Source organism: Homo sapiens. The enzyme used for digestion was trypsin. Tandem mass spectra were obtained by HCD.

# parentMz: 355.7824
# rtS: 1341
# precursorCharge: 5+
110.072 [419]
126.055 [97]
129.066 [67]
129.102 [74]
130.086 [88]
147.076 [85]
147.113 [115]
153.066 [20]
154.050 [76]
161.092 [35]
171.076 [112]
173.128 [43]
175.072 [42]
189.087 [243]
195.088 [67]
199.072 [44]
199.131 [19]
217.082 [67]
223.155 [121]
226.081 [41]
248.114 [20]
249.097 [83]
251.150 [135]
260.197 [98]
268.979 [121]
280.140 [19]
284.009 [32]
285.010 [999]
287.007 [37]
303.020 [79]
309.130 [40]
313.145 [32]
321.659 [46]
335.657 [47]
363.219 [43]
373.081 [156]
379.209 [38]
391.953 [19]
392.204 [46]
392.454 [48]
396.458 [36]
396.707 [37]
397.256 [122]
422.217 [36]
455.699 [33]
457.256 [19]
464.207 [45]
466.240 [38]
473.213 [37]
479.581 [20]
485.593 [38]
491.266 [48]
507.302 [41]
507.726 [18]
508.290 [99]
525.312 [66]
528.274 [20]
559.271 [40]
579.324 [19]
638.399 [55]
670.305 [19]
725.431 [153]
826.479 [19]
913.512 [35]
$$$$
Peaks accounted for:
* 147.113 = y1 +K
* 260.197 = y2 +I
* 397.256 = y3 +H
* 199.131 = y3++
* 525.312 = y4 +Q
* 638.399 = y5 +L
* 725.431 = y6 +S
* 363.219 = y6++
* 826.479 = y7 +T
* 913.512 = y8 +S
* 457.256 = y8++
* 491.266 = y13+++
* 175.072 = b2 +SS
* 129.102 = y1-H2O
* 130.086 = y1-NH3
* 507.302 = y4-H2O
* 508.290 = y4-NH3
* 147.076 = a2
* 309.130 = internal-NGH
* 379.209 = internal-LQH
* 422.217 = internal-NGHI
* 466.240 = internal-SLQH
* 110.072 = immonium H
Sequence: SSENGHIHSTSLQHIK
Probability: 99%
Intensity explained: 35%
Backbone bonds with an ion: 10 of 15
From protein: Transmembrane protein 236 (TMEM236, Q5W0B7)
Taxon: Homo sapiens